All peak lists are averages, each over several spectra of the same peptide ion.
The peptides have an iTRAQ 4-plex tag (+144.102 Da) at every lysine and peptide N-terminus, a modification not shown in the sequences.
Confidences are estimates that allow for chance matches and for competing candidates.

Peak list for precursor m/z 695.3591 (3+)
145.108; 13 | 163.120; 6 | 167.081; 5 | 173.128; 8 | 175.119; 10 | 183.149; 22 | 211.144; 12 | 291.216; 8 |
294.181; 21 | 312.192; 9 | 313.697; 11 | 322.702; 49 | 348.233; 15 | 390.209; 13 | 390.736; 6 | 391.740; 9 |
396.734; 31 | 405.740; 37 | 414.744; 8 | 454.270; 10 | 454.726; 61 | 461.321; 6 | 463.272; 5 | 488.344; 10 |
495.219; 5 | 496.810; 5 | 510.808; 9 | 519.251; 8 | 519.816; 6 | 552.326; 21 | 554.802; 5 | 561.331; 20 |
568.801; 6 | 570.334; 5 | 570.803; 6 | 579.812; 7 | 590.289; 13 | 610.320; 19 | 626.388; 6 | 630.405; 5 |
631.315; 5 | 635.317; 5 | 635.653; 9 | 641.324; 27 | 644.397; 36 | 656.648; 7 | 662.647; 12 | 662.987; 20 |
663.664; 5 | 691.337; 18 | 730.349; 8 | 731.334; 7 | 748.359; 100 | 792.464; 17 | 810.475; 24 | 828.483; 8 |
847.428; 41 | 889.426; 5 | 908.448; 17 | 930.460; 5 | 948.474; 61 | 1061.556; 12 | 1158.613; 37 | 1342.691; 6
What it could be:
1. KASS(+79.97)PSPLTVGTAESQR (confidence 85%)
2. KAS(+79.97)SPSPLTVGTAESQR (confidence 15%)
Modified residues: phosphorylation on S4
Calculated monoisotopic mass: 2083.0554 Da
Cleavages seen: 12 of 16
Source protein: mRNA-decapping enzyme 1A (Dcp1a, Q91YD3)
Annotated peaks (top candidate): 175.119 -> y1, 390.209 -> y3, 519.251 -> y4, 590.289 -> y5, 691.337 -> y6, 748.359 -> y7, 847.428 -> y8, 948.474 -> y9, 1061.556 -> y10, 1158.613 -> y11, 579.812 -> y11 2+, 1342.691 -> y13, 488.344 -> b2, 568.801 -> b8 2+, 730.349 -> y7-H2O, 731.334 -> y7-NH3, 930.460 -> y9-H2O, 570.803 -> y11-H2O 2+, 644.397 -> b4-H3PO4, 322.702 -> b4-H3PO4 2+, 828.483 -> b6-H3PO4, 908.448 -> b6-H2O, 414.744 -> b6-H3PO4 2+, 454.726 -> b6-H2O 2+, 463.272 -> b7-H3PO4 2+, 519.816 -> b8-H3PO4 2+, 570.334 -> b9-H3PO4 2+, 610.320 -> b9-H2O 2+, 183.149 -> int. PL-CO, 211.144 -> int. PL, 294.181 -> int. PLT-H2O, 312.192 -> int. PLT, 145.108 -> whole tag

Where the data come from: Sample organism: Mus musculus. The technique used to fragment the peptides was HCD.